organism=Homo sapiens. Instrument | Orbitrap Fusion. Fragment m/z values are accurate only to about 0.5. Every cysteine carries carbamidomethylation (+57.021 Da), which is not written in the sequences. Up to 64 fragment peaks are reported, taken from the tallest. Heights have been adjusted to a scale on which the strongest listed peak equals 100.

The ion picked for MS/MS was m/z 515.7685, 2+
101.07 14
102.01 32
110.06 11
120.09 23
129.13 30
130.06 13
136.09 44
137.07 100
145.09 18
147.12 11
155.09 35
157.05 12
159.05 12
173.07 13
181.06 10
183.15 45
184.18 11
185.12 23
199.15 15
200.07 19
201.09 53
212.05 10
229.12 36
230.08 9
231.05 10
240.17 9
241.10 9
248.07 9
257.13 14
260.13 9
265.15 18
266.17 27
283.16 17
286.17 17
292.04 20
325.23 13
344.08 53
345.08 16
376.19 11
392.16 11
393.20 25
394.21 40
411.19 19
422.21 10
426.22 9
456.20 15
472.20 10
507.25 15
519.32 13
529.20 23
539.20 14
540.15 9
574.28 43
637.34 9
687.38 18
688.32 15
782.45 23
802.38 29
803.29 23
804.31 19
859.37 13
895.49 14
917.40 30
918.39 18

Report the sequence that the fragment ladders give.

The precursor appears at m/z 515.7685 with charge 2+; its neutral mass is 1029.522 Da.

From a start of water plus a proton (19.018), the y ions read from the C-terminal end:
y? 155.09: +136.07 = a gap, not read here
y? 283.16: +128.07 = K/Q
y? 411.19: +128.03 = K/Q
y? 574.28: +163.09 = Y
y? 687.38: +113.10 = L/I
y? 802.38: +115.00 = D
y? 917.40: +115.02 = D
From the last y ion to the intact peptide (MH+): 113.13 = L/I

Here is the b series, read from the N-terminus and starting from a proton (1.007):
b2 229.12: +228.11 = tentatively D + L/I, or E + V, or M + P, or N + N, order unknown
b3 344.08: +114.96 = D

These singly charged ions give only part of the sequence: LDDLY(K/Q)(K/Q)[gap 136.07]. Mass does not tell L from I, so L stands for either.

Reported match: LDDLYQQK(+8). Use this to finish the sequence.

The gap of 136.07 is K(+8), calculated 136.109.
Total: 1029.522 Da calculated, 1029.522 Da from the precursor.

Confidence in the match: 99%
Identified fragments: immonium Y at 136.09, y1-18 at 137.07, y1 at 155.09, a2 at 201.09, b2 at 229.12, y2-18 at 265.15, y2-17 at 266.17, y2 at 283.16, b3 at 344.08, y3-18 at 393.20, y3-17 at 394.21, y3 at 411.19, y4 at 574.28, y5 at 687.38, y6 at 802.38, b7-17 at 859.37, y7 at 917.40, y7 isotope at 918.39